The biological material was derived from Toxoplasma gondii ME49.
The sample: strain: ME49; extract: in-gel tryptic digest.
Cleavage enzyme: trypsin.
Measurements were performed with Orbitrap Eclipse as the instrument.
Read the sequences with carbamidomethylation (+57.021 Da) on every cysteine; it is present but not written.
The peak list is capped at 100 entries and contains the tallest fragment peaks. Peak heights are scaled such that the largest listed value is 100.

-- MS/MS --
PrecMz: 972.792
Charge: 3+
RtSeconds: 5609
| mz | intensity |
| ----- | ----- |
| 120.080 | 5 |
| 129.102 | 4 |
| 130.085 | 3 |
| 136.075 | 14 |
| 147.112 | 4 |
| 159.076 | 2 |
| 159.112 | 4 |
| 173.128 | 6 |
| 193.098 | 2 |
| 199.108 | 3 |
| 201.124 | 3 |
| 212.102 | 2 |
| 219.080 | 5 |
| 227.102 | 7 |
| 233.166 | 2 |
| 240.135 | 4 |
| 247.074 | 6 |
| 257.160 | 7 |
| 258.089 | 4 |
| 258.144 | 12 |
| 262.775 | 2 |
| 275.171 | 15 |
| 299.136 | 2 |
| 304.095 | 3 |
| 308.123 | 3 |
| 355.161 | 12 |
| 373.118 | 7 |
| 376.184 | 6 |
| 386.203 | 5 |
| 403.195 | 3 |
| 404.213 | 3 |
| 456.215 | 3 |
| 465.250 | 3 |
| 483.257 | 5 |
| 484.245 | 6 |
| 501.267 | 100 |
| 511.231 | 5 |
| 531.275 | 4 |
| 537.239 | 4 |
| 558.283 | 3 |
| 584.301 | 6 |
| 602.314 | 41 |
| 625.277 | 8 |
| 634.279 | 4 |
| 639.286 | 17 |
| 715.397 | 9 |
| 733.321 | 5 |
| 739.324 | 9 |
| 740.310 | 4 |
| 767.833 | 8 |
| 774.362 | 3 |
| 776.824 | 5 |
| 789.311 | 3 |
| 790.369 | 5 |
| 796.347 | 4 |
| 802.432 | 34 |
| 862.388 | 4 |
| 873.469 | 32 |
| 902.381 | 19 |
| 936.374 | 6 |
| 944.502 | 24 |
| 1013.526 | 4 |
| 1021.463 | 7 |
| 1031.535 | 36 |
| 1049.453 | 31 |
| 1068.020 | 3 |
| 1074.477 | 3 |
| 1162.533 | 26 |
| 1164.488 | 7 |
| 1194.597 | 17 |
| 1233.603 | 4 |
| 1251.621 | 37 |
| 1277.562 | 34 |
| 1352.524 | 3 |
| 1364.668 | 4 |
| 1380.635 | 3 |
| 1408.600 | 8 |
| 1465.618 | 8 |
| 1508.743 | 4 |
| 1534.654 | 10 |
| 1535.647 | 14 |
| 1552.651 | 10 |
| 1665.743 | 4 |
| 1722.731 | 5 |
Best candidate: IDCVHNYFIDMGSLGYSAASITPEQK
Assignment confidence: 0.99
Precursor neutral mass: 2915.354 Da
Residues the ladder does not order: I1-H5
Annotation: {"120.080": "Imm-F", "129.102": "y1-H2O", "130.085": "y1-NH3", "136.075": "Imm-Y", "147.112": "y1", "159.076": "int(SA)", "199.108": "int(TP)", "201.124": "a2", "219.080": "int(DM-CO)", "227.102": "int(PE)", "247.074": "int(DM)", "257.160": "y2-H2O", "258.144": "y2-NH3", "275.171": "y2", "304.095": "int(DMG)", "308.123": "int(GYS)", "355.161": "int(PEQ)", "376.184": "int(FID)", "386.203": "y3-H2O", "404.213": "y3", "483.257": "y4-H2O", "484.245": "y4-NH3", "501.267": "y4", "584.301": "y5-H2O", "602.314": "y5", "625.277": "b5", "639.286": "b10++", "715.397": "y6", "733.321": "b12++", "739.324": "b6", "767.833": "b13-H2O++", "776.824": "b13++", "802.432": "y7", "873.469": "y8", "902.381": "b7", "944.502": "y9", "1013.526": "y10-H2O", "1031.535": "y10", "1049.453": "b8", "1162.533": "b9", "1194.597": "y11", "1233.603": "y12-H2O", "1251.621": "y12", "1277.562": "b10", "1408.600": "b11", "1465.618": "b12", "1508.743": "y15", "1534.654": "b13-H2O", "1535.647": "b13-H2O isotope", "1552.651": "b13", "1665.743": "b14"}